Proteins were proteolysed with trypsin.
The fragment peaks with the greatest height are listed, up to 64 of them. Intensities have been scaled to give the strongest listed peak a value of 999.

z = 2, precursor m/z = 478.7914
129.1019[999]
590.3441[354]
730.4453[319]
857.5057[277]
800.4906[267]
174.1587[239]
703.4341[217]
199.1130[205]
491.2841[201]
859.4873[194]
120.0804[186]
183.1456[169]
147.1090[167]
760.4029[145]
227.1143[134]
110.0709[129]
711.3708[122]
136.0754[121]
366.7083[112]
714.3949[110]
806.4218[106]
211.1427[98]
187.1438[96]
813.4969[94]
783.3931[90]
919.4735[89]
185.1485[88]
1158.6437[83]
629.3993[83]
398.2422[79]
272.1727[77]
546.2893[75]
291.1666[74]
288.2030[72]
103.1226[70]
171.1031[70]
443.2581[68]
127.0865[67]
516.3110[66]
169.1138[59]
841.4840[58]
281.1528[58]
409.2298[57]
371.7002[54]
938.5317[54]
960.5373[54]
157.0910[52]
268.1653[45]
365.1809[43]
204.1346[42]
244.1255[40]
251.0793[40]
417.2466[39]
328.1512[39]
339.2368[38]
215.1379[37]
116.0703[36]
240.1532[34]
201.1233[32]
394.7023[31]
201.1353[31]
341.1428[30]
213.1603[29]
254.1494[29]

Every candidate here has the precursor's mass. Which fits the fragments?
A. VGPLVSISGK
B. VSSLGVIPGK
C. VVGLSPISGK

A (VGPLVSISGK).

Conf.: 99%
Labelled peaks: a2 (129.1019) | y2 (204.1346) | b3 (254.1494) | int. GPL (268.1653) | y3 (291.1666) | y5 (491.2841) | y6 (590.3441) | y7 (703.4341) | y8 (800.4906) | y9 (857.5057)